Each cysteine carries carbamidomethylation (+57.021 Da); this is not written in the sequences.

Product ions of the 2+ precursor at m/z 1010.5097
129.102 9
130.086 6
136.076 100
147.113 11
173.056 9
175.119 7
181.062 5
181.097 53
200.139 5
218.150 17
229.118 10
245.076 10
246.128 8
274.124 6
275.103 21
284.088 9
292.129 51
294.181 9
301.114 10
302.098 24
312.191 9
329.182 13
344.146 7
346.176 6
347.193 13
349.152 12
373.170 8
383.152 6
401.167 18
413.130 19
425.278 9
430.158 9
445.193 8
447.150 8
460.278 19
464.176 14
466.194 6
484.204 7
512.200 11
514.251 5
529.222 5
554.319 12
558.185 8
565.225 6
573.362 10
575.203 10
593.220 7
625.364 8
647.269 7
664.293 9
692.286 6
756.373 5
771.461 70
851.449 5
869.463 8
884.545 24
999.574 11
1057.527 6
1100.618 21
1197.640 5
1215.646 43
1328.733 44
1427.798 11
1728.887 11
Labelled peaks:
147.113  y1
218.150  y2
347.193  y3
460.278  y4
573.362  y5
771.461  y7
884.545  y8
999.574  y9
1100.618  y10
1215.646  y11
1328.733  y12
1427.798  y13
1728.887  y16
292.129  b2
349.152  b3
464.176  b4
593.220  b5
692.286  b6
129.102  y1-H2O
130.086  y1-NH3
200.139  y2-H2O
329.182  y3-H2O
1197.640  y11-H2O
275.103  b2-NH3
447.150  b4-NH3
575.203  b5-H2O
565.225  a5
664.293  a6
173.056  int. GD
229.118  int. EV
245.076  int. DE
284.088  int. GDE-H2O
294.181  int. LPT-H2O
301.114  int. QGD
302.098  int. GDE
312.191  int. LPT
344.146  int. DEV
401.167  int. GDEV
425.278  int. LPTL
430.158  int. QGDE
445.193  int. IDTD
554.319  int. PTLLE
136.076  imm. Y
Suggested sequence: YQGDEVIDTDLPTLLEAK
How sure: 99%
Modifications: none
Molecular formula: C89H142N20O33
Precursor error: +0.0 ppm
Intensity explained: 79%
Bonds covered: 15 of 17
Neutral mass: 2019.005 Da

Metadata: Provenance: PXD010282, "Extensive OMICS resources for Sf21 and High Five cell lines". The study's record names Spodoptera frugiperda and Trichoplusia ni. Experimental condition: strain: Sf21; material: cells; extract: tryptic peptides, high pH reversed-phase prefractionated; method: MaxQuant Andromeda peak list, HCD FTMS. Protease used: trypsin. Where isotope peaks gave a fragment's charge, it was converted to its singly charged m/z.